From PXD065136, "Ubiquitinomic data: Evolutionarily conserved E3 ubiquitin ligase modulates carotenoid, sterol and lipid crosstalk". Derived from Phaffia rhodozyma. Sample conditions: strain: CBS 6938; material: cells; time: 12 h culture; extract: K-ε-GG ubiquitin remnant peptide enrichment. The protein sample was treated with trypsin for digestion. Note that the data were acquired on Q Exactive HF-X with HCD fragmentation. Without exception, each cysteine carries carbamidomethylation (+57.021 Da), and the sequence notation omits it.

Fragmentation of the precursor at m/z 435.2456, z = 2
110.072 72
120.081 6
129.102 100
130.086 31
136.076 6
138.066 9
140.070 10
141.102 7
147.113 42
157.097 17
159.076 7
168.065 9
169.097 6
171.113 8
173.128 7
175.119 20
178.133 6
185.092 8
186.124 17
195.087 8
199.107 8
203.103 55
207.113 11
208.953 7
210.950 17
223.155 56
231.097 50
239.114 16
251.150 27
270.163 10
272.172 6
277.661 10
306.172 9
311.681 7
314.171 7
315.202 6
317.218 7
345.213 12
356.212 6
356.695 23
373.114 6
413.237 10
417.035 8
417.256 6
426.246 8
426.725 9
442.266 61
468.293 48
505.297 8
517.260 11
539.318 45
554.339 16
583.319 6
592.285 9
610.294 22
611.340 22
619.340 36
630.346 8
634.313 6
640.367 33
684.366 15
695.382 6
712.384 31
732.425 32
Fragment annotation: 147.113 is y1+ +K, 317.218 is y3+ +GL, 505.297 is y5+ +ST, 619.340 is y6+ +N, 732.425 is y7+ +I, 251.150 is b2+ +HI, 610.294 is b6+, 129.102 is y1-H2O+, 130.086 is y1-NH3+, 592.285 is b6-H2O+, 223.155 is a2+, 110.072 is immonium H
Ranked matches:
  HINSTGLK - high, 99%
Mods: none; Molecular formula: C37H64N12O12; Calculated mass: 868.4767 Da; Precursor error: -0.0 ppm; Intensity explained: 37%; Bond coverage: 6 of 7; Protein's organism: Phaffia rhodozyma; Neutral mass: 868.477 Da; Order not shown by the fragments: S4-T5
Probably mixed in: TETPPPTK (2+, m/z 435.73): 231.097 is b2+, 345.213 is y3+, 442.266 is y4+, 539.318 is y5+, 640.367 is y6+